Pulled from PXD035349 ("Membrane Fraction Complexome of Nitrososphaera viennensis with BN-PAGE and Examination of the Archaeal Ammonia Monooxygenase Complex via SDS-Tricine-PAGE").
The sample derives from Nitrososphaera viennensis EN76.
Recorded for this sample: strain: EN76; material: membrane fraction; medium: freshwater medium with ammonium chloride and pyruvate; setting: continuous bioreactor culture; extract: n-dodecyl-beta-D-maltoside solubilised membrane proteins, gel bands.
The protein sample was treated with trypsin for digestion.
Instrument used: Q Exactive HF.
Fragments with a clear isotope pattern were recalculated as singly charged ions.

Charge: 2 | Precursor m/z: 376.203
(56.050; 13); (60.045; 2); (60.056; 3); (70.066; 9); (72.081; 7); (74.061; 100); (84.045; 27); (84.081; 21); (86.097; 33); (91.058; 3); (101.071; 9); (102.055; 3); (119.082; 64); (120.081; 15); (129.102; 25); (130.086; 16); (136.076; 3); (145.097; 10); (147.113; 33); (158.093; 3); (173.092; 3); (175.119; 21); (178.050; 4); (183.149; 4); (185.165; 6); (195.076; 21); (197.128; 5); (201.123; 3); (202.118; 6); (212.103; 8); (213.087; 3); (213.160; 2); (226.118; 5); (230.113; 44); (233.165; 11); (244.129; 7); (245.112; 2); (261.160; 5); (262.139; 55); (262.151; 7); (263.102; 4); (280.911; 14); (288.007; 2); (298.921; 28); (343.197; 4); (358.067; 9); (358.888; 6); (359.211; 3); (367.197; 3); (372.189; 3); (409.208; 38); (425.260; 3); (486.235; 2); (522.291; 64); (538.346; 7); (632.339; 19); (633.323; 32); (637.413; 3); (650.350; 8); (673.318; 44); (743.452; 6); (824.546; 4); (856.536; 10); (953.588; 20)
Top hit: TLGAFDK
P(correct): 0.98
Monoisotopic mass: 750.3912 Da
Backbone bonds with an ion: 4 of 6
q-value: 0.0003
Protein: Probable endonuclease 4 (nfo, A0A060HHG5)
Position in protein: 204-210
Taxon: Nitrososphaera viennensis
Residues the ladder does not order: L2-A4
Fragment ions:
| m/z | ion |
|---|---|
| 74.061 | a1 |
| 84.081 | imm. K-NH3 |
| 86.097 | imm. L/I |
| 120.081 | imm. F |
| 129.102 | y1-H2O |
| 130.086 | y1-NH3 |
| 147.113 | y1 |
| 197.128 | b2-H2O |
| 244.129 | y2-H2O |
| 245.112 | y2-NH3 |
| 262.139 | y2 |
| 343.197 | b4 |
| 367.197 | precursor-H2O 2+ |
| 409.208 | y3 |
| 632.339 | y6-H2O |
| 633.323 | y6-NH3 |
| 650.350 | y6 |